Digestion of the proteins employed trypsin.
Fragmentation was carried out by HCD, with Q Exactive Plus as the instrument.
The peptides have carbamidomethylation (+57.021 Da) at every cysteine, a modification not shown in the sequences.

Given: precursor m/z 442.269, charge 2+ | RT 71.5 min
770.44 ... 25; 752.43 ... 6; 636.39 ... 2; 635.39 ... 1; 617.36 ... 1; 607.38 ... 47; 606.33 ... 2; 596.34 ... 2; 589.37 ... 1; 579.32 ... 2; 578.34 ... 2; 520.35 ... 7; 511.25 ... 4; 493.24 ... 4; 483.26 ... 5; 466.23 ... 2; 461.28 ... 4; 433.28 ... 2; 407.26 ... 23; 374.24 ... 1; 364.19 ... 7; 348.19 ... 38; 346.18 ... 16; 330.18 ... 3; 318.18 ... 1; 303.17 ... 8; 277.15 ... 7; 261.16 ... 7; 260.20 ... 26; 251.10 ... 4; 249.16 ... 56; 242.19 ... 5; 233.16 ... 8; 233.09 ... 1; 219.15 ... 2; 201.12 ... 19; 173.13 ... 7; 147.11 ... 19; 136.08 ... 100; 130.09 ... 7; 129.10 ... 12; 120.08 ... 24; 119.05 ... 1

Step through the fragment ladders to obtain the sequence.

The precursor m/z of 442.269 at charge 2+ translates to a neutral mass of 882.523 Da.

y-ion ladder, read starting at the C-terminus, from H2O plus a proton (19.018):
y1 147.11: +128.09 = K
y2 260.20: +113.09 = L/I
y3 407.26: +147.06 = F
y4 520.35: +113.09 = L/I
y5 607.38: +87.03 = S
y6 770.44: +163.06 = Y
MH+ minus the last y ion: 113.09 = L/I

b ions read from the N-terminal end; the starting point is a proton (1.007):
b2 277.15: +276.14 = a gap (could be L/I + Y, in either order)
b3 364.19: +87.04 = S

LYSLFLK is the matched peptide, and its calculated mass is 882.521 Da. The masses do not tell L from I, so that choice is not read from the ladders.

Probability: 95%
Fragment ions: 120.08 Imm-F, 129.10 y_1-H2O, 130.09 y_1-NH3, 136.08 Imm-Y, 147.11 y_1, 173.13 int(SL-CO), 201.12 int(SL), 233.09 int(YS-H2O), 233.16 int(LF-CO), 242.19 y_2-H2O, 249.16 a_2, 251.10 int(YS), 260.20 y_2, 261.16 int(LF), 277.15 b_2, 330.18 int(SLF-H2O), 346.18 b_3-H2O, 348.19 int(SLF), 364.19 b_3, 374.24 int(LFL), 407.26 y_3, 461.28 int(SLFL), 511.25 int(YSLF), 520.35 y_4, 589.37 y_5-H2O, 606.33 b_5-H2O, 607.38 y_5, 752.43 y_6-H2O, 770.44 y_6